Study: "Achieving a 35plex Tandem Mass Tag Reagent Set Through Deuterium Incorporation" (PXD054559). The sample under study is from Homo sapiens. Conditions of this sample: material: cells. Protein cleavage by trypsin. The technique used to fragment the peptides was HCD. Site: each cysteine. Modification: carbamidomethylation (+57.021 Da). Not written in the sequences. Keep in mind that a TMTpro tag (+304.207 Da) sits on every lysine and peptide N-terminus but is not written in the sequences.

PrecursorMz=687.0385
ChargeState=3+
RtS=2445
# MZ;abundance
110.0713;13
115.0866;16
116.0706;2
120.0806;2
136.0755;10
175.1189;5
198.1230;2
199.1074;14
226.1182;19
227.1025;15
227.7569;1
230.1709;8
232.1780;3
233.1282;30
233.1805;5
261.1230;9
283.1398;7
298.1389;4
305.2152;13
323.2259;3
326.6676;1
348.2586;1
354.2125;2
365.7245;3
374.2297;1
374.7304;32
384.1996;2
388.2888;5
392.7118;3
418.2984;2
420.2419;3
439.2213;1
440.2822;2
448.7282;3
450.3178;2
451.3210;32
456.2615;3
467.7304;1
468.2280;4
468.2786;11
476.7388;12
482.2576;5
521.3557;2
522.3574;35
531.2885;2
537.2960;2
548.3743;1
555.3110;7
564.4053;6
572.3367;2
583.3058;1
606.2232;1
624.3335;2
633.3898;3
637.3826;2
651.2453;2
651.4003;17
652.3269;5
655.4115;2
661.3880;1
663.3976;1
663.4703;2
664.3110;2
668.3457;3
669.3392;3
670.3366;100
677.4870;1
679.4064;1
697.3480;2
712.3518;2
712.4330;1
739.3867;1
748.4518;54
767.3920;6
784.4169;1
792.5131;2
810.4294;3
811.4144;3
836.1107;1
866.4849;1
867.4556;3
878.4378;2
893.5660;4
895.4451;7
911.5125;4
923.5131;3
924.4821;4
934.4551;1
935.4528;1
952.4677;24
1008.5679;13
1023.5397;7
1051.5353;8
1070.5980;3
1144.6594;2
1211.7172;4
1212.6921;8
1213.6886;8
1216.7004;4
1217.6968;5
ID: YSDPQGVPYPEAK
Probability: 0.99
Other contenders: none
Calculated monoisotopic mass: 2058.0919 Da; Precursor error: +0.9 ppm; Intensity explained: 71%; Cleavages seen: 12 of 12; Source protein: Heat shock protein 105 kDa (HSPH1, Q92598); Location: 446-458; Taxon: Homo sapiens; Observed mass: 2058.094 Da
Peak identities:
m/z 670.3366: b3
m/z 748.4518: y4
m/z 522.3574: y2
m/z 451.3210: y1
m/z 374.7304: y4++
m/z 233.1282: int(PY-CO)
m/z 952.4677: b6
m/z 226.1182: int(PQ)
m/z 651.4003: y3
m/z 227.1025: int(PE)
m/z 199.1074: int(PE-CO)
m/z 305.2152: tag ion
m/z 1008.5679: y6
m/z 468.2786: b1
m/z 136.0755: immonium Y
m/z 261.1230: int(PY)
m/z 1051.5353: b7
m/z 283.1398: int(PQG)
m/z 555.3110: b2
m/z 1023.5397: a7
m/z 895.4451: b5
m/z 767.3920: b4
m/z 652.3269: b3-H2O
m/z 911.5125: y5
m/z 298.1389: int(PEA)
m/z 867.4556: a5
m/z 633.3898: y3-H2O
m/z 456.2615: y5++
m/z 365.7245: y4-H2O++
m/z 198.1230: int(PQ-CO)
m/z 440.2822: a1
m/z 537.2960: b2-H2O
m/z 935.4528: b6-NH3
m/z 934.4551: b6-H2O